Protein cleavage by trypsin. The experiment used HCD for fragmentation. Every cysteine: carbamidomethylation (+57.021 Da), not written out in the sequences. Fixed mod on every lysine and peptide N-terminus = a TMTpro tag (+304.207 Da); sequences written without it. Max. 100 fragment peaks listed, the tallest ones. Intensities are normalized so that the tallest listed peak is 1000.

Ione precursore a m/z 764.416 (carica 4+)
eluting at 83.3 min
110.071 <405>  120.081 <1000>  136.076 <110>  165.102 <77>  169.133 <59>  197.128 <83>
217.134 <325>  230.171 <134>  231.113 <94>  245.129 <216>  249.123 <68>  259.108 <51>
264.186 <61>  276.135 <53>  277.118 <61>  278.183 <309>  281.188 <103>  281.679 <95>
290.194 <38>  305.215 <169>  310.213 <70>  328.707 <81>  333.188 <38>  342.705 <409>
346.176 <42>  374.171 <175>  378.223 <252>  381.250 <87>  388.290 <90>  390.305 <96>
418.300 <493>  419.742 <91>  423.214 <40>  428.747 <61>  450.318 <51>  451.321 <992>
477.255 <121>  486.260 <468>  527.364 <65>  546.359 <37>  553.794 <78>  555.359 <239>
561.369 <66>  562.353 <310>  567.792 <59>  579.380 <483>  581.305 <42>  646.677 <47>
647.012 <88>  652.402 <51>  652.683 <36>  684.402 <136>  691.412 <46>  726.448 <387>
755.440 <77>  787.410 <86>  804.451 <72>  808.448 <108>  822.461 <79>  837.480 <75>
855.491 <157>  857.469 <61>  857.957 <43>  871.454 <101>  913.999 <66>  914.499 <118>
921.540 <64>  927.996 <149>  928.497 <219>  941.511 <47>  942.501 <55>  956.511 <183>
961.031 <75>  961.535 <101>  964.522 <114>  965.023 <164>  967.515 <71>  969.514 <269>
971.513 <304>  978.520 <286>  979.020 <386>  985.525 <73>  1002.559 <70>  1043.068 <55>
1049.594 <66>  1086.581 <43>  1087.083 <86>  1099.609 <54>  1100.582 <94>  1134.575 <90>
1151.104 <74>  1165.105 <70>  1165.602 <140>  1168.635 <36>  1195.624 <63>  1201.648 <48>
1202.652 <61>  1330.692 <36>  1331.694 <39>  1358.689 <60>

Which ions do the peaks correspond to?
immonium F: 120.081
y1: 451.321
b1: 418.300
y2: 579.380
b6^2: 486.260
b3^2: 342.705
immonium H: 110.071
y3: 726.448
b14^2 iso1: 979.020
int(PF-CO): 217.134
y2-NH3: 562.353
b2^2: 278.183
b6: 971.513
b14^2: 978.520
b14-H2O^2: 969.514
b4^2: 378.223
b2: 555.359
b13^2 iso1: 928.497
int(PF): 245.129
int(PFE): 374.171
whole tag: 305.215
y4: 855.491
b13^2: 927.996
b17^2 iso1: 1165.602
b3: 684.402
b6-H2O^2: 477.255
immonium Y: 136.076
b12^2: 871.454
y13^2 iso1: 961.535
a1: 390.305
y2-NH3^2: 281.679
b16^2: 1100.582
b5-H2O^2: 419.742
b7: 1134.575
b10^2: 787.410
b4: 755.440
y13^2: 961.031
y4-H2O: 837.480
y5-NH3: 985.525
b17^2: 1165.105
y5: 1002.559
int(FE-CO): 249.123
y2-H2O: 561.369
a2: 527.364
int(FE): 277.118
b5^2: 428.747
b7^2: 567.792
y6: 1099.609
int(FQ): 276.135
int(FE-H2O): 259.108
b12^3: 581.305
int(TPF): 346.176
y2^2: 290.194
b14^3: 652.683

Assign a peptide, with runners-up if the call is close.
LHEATDYPWRPALTPFEFQK
Conf.: very high